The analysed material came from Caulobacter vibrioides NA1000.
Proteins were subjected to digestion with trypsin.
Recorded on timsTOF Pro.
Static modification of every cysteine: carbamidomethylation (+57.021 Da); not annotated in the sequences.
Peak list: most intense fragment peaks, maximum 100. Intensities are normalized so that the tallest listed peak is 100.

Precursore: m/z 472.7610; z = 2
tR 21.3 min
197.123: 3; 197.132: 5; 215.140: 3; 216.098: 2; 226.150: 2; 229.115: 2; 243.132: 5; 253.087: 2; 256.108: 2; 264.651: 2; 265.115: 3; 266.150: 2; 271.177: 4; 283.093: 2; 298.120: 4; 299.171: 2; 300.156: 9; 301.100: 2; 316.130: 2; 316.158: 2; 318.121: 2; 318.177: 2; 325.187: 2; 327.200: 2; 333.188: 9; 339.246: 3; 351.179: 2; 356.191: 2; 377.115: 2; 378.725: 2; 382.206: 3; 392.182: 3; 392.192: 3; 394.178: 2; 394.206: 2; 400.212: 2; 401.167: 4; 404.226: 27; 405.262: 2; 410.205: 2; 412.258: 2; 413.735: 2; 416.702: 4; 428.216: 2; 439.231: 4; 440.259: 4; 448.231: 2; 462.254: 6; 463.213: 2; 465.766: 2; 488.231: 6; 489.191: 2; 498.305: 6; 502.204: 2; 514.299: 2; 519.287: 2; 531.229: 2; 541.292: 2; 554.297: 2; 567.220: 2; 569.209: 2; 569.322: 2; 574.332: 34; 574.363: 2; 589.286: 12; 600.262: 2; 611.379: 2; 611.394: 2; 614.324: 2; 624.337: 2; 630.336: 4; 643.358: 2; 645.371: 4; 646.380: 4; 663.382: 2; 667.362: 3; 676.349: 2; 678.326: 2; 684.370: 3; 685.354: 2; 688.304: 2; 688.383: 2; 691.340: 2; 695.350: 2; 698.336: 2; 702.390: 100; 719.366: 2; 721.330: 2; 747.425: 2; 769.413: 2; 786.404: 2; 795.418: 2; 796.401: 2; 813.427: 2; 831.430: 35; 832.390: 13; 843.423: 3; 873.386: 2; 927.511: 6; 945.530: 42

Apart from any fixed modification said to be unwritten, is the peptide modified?
No modifications to list.

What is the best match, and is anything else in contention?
{"LEGAGLATGR": "99%"}

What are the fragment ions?
215.14: a2 | 243.13: b2 | 299.17: int. GAGL | 300.16: b3 | 316.16: y3-NH3 | 333.19: y3 | 404.23: y4 | 410.21: b5-H2O | 428.22: b5 | 541.29: b6 | 574.33: y6 | 645.37: y7 | 684.37: y8-H2O | 685.35: y8-NH3 | 702.39: y8 | 813.43: y9-H2O | 831.43: y9